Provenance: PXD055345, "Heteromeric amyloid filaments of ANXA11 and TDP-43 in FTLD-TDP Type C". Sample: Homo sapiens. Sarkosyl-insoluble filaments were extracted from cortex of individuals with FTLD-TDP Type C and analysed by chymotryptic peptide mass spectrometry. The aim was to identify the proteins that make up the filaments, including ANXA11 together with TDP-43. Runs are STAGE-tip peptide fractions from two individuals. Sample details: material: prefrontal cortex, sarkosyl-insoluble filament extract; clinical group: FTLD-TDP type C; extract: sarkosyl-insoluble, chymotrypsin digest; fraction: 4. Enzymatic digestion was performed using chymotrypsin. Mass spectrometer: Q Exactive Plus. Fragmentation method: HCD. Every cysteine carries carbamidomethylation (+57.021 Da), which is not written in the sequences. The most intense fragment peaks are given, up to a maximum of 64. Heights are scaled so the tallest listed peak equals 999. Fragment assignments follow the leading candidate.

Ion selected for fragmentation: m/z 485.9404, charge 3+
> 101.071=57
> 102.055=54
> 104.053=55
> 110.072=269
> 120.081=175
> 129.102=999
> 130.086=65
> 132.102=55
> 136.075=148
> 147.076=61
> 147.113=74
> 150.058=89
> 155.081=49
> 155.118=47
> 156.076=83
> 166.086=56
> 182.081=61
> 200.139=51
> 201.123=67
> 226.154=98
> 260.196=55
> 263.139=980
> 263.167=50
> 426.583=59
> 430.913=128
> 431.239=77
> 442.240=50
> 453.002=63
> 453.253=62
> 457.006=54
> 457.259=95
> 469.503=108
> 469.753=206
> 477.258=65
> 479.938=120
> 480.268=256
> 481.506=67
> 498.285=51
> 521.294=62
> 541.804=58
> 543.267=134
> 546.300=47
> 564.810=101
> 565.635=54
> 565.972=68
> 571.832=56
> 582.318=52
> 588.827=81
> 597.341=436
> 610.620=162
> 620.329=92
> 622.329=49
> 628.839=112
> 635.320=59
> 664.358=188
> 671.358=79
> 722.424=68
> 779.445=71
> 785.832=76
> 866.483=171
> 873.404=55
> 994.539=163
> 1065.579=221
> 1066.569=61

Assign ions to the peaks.
166.09 [y1], 263.14 [y2], 521.29 [y10^2], 564.81 [y11^2], 628.84 [y12^2], 664.36 [y13^2], 200.14 [b2], 1065.58 [b11], 597.34 [b12^2], 620.33 [y12-17^2], 588.83 [b12-17^2], 479.94 [parent-18^3], 480.27 [parent-17^3], 101.07 [immonium Q], 120.08 [immonium F]

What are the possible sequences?
KAQSGPVRSGPKPF (confidence 0.99)